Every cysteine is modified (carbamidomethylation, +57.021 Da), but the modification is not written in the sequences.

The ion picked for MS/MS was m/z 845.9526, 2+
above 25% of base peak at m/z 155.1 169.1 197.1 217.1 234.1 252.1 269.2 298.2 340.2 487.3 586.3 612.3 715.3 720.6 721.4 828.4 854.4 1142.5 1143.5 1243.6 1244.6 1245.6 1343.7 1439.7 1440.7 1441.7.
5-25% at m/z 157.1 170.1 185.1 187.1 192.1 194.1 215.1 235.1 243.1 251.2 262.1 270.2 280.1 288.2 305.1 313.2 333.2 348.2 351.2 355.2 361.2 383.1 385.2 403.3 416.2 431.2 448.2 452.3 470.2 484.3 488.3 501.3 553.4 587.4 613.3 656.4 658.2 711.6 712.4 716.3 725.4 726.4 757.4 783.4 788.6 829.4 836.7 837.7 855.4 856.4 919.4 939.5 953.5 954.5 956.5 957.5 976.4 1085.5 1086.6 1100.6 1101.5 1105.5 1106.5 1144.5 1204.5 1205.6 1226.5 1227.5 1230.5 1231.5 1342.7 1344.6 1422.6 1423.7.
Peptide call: DK(+8)PVTGEQIEVFANK(+8)
P(correct): 0.99
Mods: a heavy SILAC label on K2 and a heavy SILAC label on K15
Formula: C62[13C]12H119N15[15N]4O25
Precursor error: -0.1 ppm
Explained intensity: 44%
Backbone bonds with an ion: 14 of 14
Taxon: Homo sapiens
Precursor neutral mass: 1689.891 Da
Peak labels: y1 155.1 | y2 269.2 | y3 340.2 | y4 487.3 | y5 586.3 | y6 715.3 | y7 828.4 | y8 956.5 | y9 1085.5 | y10 1142.5 | y11 1243.6 | y12 1342.7 | y13 1439.7 | y13++ 720.6 | y14++ 788.6 | b2 252.1 | b4 448.2 | b9 976.4 | b10 1105.5 | b13 1422.6 | y2-H2O 251.2 | y8-NH3 939.5 | b2-H2O 234.1 | b4-NH3 431.2 | y4 isotope 488.3 | y5 isotope 587.4 | y6 isotope 716.3 | y7 isotope 829.4 | y9 isotope 1086.6 | b10 isotope 1106.5 | y11 isotope 1244.6 | b13 isotope 1423.7

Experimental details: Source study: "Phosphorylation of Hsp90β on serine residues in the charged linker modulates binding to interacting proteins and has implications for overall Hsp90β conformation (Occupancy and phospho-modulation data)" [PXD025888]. organism=Homo sapiens. Source instrument: Orbitrap Fusion. Expect fragment mass errors of up to 0.5 m/z.